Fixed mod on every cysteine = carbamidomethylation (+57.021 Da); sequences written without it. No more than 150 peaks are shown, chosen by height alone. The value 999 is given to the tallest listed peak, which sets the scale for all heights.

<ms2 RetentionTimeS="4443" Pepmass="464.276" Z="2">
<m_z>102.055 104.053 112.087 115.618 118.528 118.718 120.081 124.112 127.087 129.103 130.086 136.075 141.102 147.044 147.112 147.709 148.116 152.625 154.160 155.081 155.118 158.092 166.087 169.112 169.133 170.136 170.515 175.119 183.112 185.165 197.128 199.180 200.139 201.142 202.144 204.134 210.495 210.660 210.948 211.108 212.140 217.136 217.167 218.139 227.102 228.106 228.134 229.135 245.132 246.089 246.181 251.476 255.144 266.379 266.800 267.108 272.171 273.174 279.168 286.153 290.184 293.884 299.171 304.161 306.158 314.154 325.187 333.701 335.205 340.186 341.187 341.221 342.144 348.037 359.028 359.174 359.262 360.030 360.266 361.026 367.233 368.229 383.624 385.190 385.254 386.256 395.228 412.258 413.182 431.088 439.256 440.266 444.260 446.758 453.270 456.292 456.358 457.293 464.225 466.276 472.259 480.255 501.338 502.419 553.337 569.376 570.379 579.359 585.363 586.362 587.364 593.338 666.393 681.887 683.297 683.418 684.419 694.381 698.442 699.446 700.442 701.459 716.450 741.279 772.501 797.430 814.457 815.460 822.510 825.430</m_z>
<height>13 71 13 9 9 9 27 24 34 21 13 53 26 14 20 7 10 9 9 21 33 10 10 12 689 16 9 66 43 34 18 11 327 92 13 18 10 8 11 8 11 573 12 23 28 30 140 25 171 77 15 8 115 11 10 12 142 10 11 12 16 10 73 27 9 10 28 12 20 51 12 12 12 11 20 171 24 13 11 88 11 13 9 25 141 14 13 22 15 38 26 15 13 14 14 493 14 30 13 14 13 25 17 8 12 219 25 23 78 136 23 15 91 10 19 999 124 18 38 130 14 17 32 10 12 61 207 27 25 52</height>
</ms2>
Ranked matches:
- LMNLALPR, probability 0.99
Mods: none; Chemical formula: C41H74N12O10S; Bonds covered: 7 of 7; Protein match: Large ribosomal subunit protein uL5c (AXG93_3256s1100, A0A176VLP2); Location: 187-194; Species: Marchantia polymorpha; Neutral mass: 926.537 Da
Annotated peaks:
ion	m/z
y1	175.119
y2	272.171
y3	385.254
y4	456.292
y5	569.376
y6	683.418
y7	814.457
b2	245.132
b3	359.174
b4	472.259
y1-NH3	158.092
y2-NH3	255.144
y3-NH3	368.229
y6-NH3	666.393
y6-NH3^2	333.701
y7-NH3	797.430
b3-NH3	342.144
a2	217.136
a4	444.260
int(NL-CO)	200.139
int(NL)	228.134
int(MN)	246.089
int(NLA)	299.171
immonium M	104.053
immonium R-NH3	112.087
int(NL-CO) iso1	201.142
int(NL-CO) iso2	202.144
a2 iso1	218.139
int(NL) iso1	229.135
y2 iso1	273.174
y3 iso1	386.256
y4 iso1	457.293
y5 iso1	570.379
y6 iso1	684.419
y7 iso1	815.460

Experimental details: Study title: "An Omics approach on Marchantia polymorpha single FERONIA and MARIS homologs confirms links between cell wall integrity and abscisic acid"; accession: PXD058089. The sample derives from Marchantia polymorpha. The sample: run type: fraction series; material: thallus with rhizoids; pooled conditions: Tak-1, Tak-2, Mpfer-1, Mpmri-1; extract: strong cation exchange fractionation; fraction: SCX fraction 7. enzyme=trypsin. Run on Q Exactive Plus, fragmented with HCD.